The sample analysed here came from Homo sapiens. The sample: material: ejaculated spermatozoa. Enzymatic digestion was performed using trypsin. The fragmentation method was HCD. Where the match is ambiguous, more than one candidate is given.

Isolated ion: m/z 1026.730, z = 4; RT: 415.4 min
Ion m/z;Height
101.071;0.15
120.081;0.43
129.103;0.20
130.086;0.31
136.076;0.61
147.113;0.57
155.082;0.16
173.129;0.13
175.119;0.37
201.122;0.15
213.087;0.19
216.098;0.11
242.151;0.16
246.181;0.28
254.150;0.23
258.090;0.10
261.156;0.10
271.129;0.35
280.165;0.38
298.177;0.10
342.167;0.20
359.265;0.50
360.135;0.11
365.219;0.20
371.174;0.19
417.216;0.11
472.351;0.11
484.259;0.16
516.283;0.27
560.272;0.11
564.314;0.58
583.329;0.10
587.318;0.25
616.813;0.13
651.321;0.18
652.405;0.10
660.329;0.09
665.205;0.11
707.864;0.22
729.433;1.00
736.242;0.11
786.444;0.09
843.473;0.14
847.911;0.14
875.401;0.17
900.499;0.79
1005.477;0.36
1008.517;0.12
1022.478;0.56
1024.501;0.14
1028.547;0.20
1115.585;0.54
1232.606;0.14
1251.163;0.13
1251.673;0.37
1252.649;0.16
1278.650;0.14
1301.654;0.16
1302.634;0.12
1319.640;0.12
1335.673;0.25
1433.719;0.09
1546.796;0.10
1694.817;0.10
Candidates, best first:
1. GPVYVAC(cam)QFPISLLQAC(cam)SGMN(deam)DPDFGYSQGNPC(cam)ILVK (0.50)
2. GPVYVAC(cam)QFPISLLQ(deam)AC(cam)SGMNDPDFGYSQGNPC(cam)ILVK (0.45)
Protein match: Sodium/potassium-transporting ATPase subunit beta-3 (ATP1B3, P54709) | Neutral mass: 4102.891 Da
Annotated peaks under the best match: {"147.113": "y1", "246.181": "y2", "359.265": "y3", "472.351": "y4", "729.433": "y6", "365.219": "y6²⁺", "843.473": "y7", "900.499": "y8", "1028.547": "y9", "1115.585": "y10", "1278.650": "y11", "1335.673": "y12", "1694.817": "y15", "847.911": "y15²⁺", "155.082": "b2", "254.150": "b3", "417.216": "b4", "516.283": "b5", "587.318": "b6", "875.401": "b8", "1022.478": "b9", "1232.606": "b11", "1319.640": "b12", "129.103": "y1-H2O", "130.086": "y1-NH3", "1301.654": "b12-H2O", "1302.634": "b12-NH3", "173.129": "int. IS-CO", "201.122": "int. IS", "213.087": "int. DP", "216.098": "int. SQ", "242.151": "int. LQ", "258.090": "int. PC(cam)", "280.165": "int. PIS-H2O", "298.177": "int. PIS", "360.135": "int. AC(cam)Q", "371.174": "int. PC(cam)I", "484.259": "int. PC(cam)IL", "583.329": "int. PC(cam)ILV", "652.405": "int. PISLLQ", "101.071": "immonium Q", "120.081": "immonium F", "136.076": "immonium Y"}